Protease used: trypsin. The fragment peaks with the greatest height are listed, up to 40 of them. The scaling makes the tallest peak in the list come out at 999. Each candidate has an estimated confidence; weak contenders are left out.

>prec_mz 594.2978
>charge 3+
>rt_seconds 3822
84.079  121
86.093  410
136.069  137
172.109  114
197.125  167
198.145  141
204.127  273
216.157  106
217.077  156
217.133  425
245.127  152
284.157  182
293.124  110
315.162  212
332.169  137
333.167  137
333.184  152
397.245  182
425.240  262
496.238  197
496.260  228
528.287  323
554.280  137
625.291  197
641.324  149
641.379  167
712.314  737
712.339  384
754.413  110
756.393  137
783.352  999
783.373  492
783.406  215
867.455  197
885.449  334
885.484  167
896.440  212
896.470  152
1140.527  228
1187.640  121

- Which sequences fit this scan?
  1. MLSPVIDELASEYEGK: 99%

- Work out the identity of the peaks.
  y7+ 783.352 | y6+ 712.314 | a2+ 217.133 | b8+ 885.449 | b5+ 528.287 | y2+ 204.127 | int(PVID) 425.240 | y10+ 1140.527 | y3-H2O+ 315.162 | y8+ 896.440 | y4+ 496.238 | y5+ 625.291 | b8-H2O+ 867.455 | int(SPV) 284.157 | int(LSPV) 397.245 | int(PV) 197.125 | b6+ 641.379 | y3+ 333.184 | b2+ 245.127 | b3+ 332.169 | int(PVIDE) 554.280 | b7+ 756.393 | immonium K-NH3 84.079

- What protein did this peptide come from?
  Thioredoxin (trxA, P66928, Helicobacter pylori), residues 35 to 50.

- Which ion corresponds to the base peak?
  m/z 783.352, ion y7+, the last 7 residues (ASEYEGK), charge 1+.

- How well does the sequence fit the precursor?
  Calculated m/z: 594.2940; error: +6.5 ppm.